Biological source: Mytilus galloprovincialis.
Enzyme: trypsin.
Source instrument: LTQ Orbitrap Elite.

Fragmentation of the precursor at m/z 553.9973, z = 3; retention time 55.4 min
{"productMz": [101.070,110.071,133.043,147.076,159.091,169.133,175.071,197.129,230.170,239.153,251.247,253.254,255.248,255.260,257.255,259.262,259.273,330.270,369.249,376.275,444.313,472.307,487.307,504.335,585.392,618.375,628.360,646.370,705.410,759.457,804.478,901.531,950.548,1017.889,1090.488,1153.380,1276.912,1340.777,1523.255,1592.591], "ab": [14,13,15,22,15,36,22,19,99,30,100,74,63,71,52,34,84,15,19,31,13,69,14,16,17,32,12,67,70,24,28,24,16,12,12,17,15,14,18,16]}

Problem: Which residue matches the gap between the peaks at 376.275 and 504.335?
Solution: A gap of 128.060 fits glutamine (Q), residue mass 128.059.

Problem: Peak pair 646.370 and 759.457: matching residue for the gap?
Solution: The residue matching the gap of 113.087 is leucine or isoleucine (L/I), residue mass 113.084.

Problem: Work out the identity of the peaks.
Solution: 376.28 = y1 +K[TMT6plex], 504.34 = y2 +Q, 618.38 = y3 +N, 705.41 = y4 +S, 804.48 = y5 +V, 901.53 = y6 +P, 175.07 = b2 +SS, 646.37 = b5 +GGK[TMT6plex], 759.46 = b6 +L, 487.31 = y2-17, 628.36 = b5-18, 147.08 = a2, 472.31 = internal GGK[TMT6plex], 585.39 = internal GGK[TMT6plex]L, 101.07 = immonium Q, 230.17 = cleaved tag

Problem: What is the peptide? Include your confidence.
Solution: SSGGK[TMT6plex]LPVSNQK[TMT6plex] 99%

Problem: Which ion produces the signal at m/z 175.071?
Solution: mz=175.071; ion=b2; description=the first 2 residues (SS), charge 1+